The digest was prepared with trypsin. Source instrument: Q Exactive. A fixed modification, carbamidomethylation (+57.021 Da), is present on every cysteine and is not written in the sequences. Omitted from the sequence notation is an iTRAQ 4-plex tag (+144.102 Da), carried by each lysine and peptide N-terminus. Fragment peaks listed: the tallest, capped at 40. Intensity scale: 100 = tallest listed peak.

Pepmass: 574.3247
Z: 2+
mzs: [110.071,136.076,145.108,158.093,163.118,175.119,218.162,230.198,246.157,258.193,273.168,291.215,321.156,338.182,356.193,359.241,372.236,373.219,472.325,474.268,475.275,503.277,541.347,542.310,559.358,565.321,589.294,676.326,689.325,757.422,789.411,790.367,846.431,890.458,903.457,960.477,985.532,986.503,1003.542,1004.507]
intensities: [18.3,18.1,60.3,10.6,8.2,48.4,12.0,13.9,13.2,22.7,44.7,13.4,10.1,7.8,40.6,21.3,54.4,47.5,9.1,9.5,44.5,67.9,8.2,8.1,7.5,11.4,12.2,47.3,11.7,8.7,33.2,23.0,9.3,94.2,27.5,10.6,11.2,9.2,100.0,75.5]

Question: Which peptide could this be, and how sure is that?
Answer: LTISSEPTR
Est. probability: 99%

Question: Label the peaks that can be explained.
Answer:
* 145.108 = tag ion
* 158.093 = y1-NH3
* 175.119 = y1
* 230.198 = a1
* 258.193 = b1
* 356.193 = y3-NH3
* 359.241 = b2
* 373.219 = y3
* 472.325 = b3
* 541.347 = b4-H2O
* 559.358 = b4
* 565.321 = p-H2O++
* 589.294 = y5
* 676.326 = y6
* 757.422 = b6-H2O
* 789.411 = y7
* 890.458 = y8